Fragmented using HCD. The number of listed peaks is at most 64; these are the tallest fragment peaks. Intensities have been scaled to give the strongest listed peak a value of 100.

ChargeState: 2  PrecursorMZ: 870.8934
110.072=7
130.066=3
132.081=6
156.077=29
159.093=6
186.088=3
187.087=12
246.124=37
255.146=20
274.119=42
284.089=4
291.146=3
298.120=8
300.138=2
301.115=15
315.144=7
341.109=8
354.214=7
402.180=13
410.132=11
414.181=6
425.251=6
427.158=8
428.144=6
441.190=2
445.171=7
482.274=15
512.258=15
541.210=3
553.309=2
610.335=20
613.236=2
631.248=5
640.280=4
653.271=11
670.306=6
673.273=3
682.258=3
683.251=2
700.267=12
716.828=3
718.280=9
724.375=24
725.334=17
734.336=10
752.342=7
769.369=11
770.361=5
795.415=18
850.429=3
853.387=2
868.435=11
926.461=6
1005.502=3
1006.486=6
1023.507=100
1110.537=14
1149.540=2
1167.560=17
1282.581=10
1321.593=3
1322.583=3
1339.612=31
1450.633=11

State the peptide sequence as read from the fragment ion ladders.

From precursor m/z 870.8934 and charge 2+, the neutral mass comes to 1739.772 Da.

y series from the C-terminal end, starting value H2O + H+ (19.018):
y1 156.077: +137.059 = H
y2 255.146: +99.069 = V
y3 354.214: +99.068 = V
y4 425.251: +71.037 = A
y5 482.274: +57.023 = G
y6 553.309: +71.035 = A
y7 610.335: +57.026 = G
y8 724.375: +114.040 = N
y9 795.415: +71.040 = A
y10 926.461: +131.046 = M
y11 1023.507: +97.046 = P
y12 1110.537: +87.030 = S
y13 1167.560: +57.023 = G
y14 1282.581: +115.021 = D
y15 1339.612: +57.031 = G
Between the last y ion and the whole peptide (MH+): 401.17 = a gap of unknown composition

Start at 1.007 (a proton) and follow the b series from the N-terminus:
b2 274.119: +273.112 = a gap that may be C(+57.02) + L/I, or S + W (this step gives no order)
b3 402.180: +128.061 = Q
b 631.248: +229.068 = a gap that may be D + N (this step gives no order)
b 718.280: +87.032 = S

So far the sequence reads [gap 273.112]QGDGSPMANGAGAVVH, with masses in place of the unread parts.

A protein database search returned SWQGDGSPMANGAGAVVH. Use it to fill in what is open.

SW accounts for the 273.112 gap (calc. 273.111).
The peptide's calculated mass is 1739.769 Da.

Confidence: secure
Peak annotations:
156.08 → y1
255.15 → y2
354.21 → y3
425.25 → y4
482.27 → y5
553.31 → y6
610.34 → y7
724.38 → y8
795.42 → y9
926.46 → y10
1023.51 → y11
512.26 → y11^2
1110.54 → y12
1167.56 → y13
1282.58 → y14
1339.61 → y15
670.31 → y15^2
734.34 → y16^2
274.12 → b2
402.18 → b3
631.25 → b6
718.28 → b7
1006.49 → y11-17
1149.54 → y13-18
1321.59 → y15-18
1322.58 → y15-17
1450.63 → y16-17
725.33 → y16-18^2
441.19 → b4-18
613.24 → b6-18
700.27 → b7-18
246.12 → a2
186.09 → internal QG
300.14 → internal PMA
301.12 → internal QGD
315.14 → internal WQ
414.18 → internal PMAN
110.07 → imm(H)
159.09 → imm(W)